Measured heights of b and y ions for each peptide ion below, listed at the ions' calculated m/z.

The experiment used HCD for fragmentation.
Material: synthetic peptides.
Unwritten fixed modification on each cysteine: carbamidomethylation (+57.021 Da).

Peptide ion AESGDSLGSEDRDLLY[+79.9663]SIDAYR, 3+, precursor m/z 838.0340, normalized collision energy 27
175.119 <5> y1
201.087 <27> b2
288.119 <6> b3
409.219 <7> y3
460.167 <5> b5
524.246 <7> y4
540.742 <7> y8(2+)
547.199 <4> b6
637.330 <4> y5
660.284 <8> b7
716.813 <4> b14(2+)
724.362 <12> y6
732.848 <8> y11(2+)
773.355 <3> b15(2+)
790.361 <8> y12(2+)
854.883 <8> y13(2+)
894.870 <3> b16(2+)
898.399 <17> y14(2+)
926.909 <100> y15(2+)
967.392 <15> y7
983.451 <28> y16(2+)
1026.967 <38> y17(2+)
1080.476 <5> y8
1112.992 <26> y19(2+)
1156.508 <80> y20(2+)
1193.560 <3> y9

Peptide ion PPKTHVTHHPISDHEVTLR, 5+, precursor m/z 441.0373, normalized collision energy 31
175.119 <79> y1
195.129 <3> y3(2+)
281.161 <8> b5(2+)
288.203 <21> y2
323.208 <5> b3
330.695 <8> b6(2+)
345.854 <3> b9(3+)
377.714 <34> y6(2+)
381.219 <3> b7(2+)
389.251 <100> y3
389.544 <55> y10(3+)
435.227 <32> y7(2+)
449.748 <39> b8(2+)
478.743 <61> y8(2+)
480.916 <8> y12(3+)
483.253 <29> b13(3+)
488.319 <89> y4
514.599 <13> y13(3+)
518.278 <34> b9(2+)
528.939 <8> b14(3+)
535.285 <34> y9(2+)
547.622 <8> y14(3+)
561.314 <5> b5
583.812 <95> y10(2+)
593.308 <18> y15(3+)
617.362 <50> y5
626.990 <18> y16(3+)
652.341 <11> y11(2+)
660.383 <8> b6
669.689 <8> y17(3+)
676.353 <13> b18(3+)
724.376 <21> b13(2+)
754.421 <13> y6
771.395 <5> y13(2+)
820.929 <5> y14(2+)
869.448 <5> y7
898.489 <11> b8
956.480 <21> y8
957.484 <11> b17(2+)
1069.564 <5> y9
1166.616 <5> y10

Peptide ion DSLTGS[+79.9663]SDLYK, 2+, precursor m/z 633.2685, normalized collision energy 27
147.113 <35> y1
203.066 <30> b2
310.176 <15> y2
316.150 <15> b3
417.198 <27> b4
475.697 <12> y8(2+)
532.239 <35> y9(2+)
792.318 <16> y6
849.339 <38> y7
950.387 <100> y8

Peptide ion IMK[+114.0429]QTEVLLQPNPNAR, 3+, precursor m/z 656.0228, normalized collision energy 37
175.119 <8> y1
229.130 <2> y4(2+)
245.132 <3> b2
246.156 <2> y2
334.677 <3> y6(2+)
360.199 <2> y3
457.252 <23> y4
472.747 <1> b7(2+)
487.270 <4> b3
571.295 <10> y5
615.328 <3> b4
668.347 <100> y6
698.387 <1> b11(2+)
716.376 <2> b5
796.406 <16> y7
845.419 <7> b6
909.490 <12> y8
944.487 <9> b7
1022.574 <4> y9
1057.571 <3> b8

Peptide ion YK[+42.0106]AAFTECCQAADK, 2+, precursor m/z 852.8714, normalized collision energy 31
147.113 <8> y1
262.140 <10> y2
333.177 <8> y3
334.176 <100> b2
404.214 <15> y4
405.213 <79> b3
476.250 <20> b4
532.273 <8> y5
623.319 <2> b5
692.303 <15> y6
724.366 <2> b6
771.340 <2> y13(2+)
981.376 <25> y8
1082.424 <56> y9
1229.493 <54> y10
1300.530 <52> y11
1301.529 <16> b10
1371.567 <93> y12
1372.566 <31> b11
1541.672 <1> y13

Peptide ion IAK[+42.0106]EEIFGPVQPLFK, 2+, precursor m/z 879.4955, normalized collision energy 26
147.113 <4> y1
185.128 <2> b2
294.181 <10> y2
355.234 <42> b3
407.265 <2> y3
484.277 <16> b4
504.318 <62> y4
514.277 <3> b9(2+)
573.340 <2> y10(2+)
613.319 <37> b5
632.377 <9> y5
726.403 <25> b6
731.445 <1> y6
787.435 <10> y13(2+)
828.498 <38> y7
873.472 <16> b7
885.519 <97> y8
930.493 <9> b8
1032.588 <100> y9
1126.614 <4> b10
1145.672 <30> y10
1254.673 <6> b11
1274.714 <28> y11
1403.757 <28> y12
1573.862 <2> y13

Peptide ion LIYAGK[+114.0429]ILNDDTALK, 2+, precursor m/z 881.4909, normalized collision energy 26
147.113 <9> y1
227.175 <30> b2
260.197 <6> y2
390.239 <21> b3
432.282 <10> y4
461.276 <10> b4
518.297 <7> b5
547.309 <7> y5
622.846 <5> y10(2+)
651.357 <13> y11(2+)
662.336 <6> y6
686.875 <26> y12(2+)
751.896 <9> b13(2+)
760.435 <23> b6
768.407 <100> y13(2+)
776.378 <35> y7
824.949 <18> y14(2+)
873.519 <24> b7
889.463 <52> y8
986.603 <11> b8
1002.547 <53> y9
1244.684 <16> y10
1301.706 <49> y11
1330.700 <6> b11
1372.743 <30> y12
1502.785 <6> b13
1535.806 <16> y13

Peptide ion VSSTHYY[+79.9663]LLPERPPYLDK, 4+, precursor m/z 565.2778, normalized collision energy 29
147.113 <5> y1
187.108 <7> b2
262.140 <6> y2
372.201 <3> y9(3+)
375.224 <2> y3
444.751 <2> y7(2+)
459.673 <1> b7(2+)
557.798 <25> y9(2+)
614.340 <2> y10(2+)
628.641 <13> y14(3+)
662.324 <7> y15(3+)
691.334 <29> y16(3+)
720.345 <100> y17(3+)
732.393 <4> y6
792.397 <2> y12(2+)
873.929 <7> y13(2+)
918.339 <2> b7
942.458 <2> y14(2+)
1031.423 <3> b8
1114.589 <6> y9